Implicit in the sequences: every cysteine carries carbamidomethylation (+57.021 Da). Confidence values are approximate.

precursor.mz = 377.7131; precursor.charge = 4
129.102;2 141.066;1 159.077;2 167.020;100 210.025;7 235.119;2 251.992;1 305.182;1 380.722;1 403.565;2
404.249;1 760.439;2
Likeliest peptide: IGEPHTIPMKVTGK
Confidence: 90%
Modifications: none; Elemental formula: C67H114N18O19S; Calculated mass: 1506.8228 Da; Bond coverage: 4 of 13; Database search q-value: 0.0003; Neutral mass: 1506.823 Da; Order not fixed by the main ion series: I1-E3, P4-I7, P8-K10, T12-K14
Fragment ions: y1-18 at 129.102 | y3 at 305.182 | y7^2+ at 380.722 | y11^3+ at 403.565 | y4 at 404.249 | y7 at 760.439

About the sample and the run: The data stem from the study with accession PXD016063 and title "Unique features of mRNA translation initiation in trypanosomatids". Species in the dataset: Leishmania tarentolae and Trypanosoma cruzi strain CL Brener. Cleaved with trypsin. Instrument used: Q Exactive.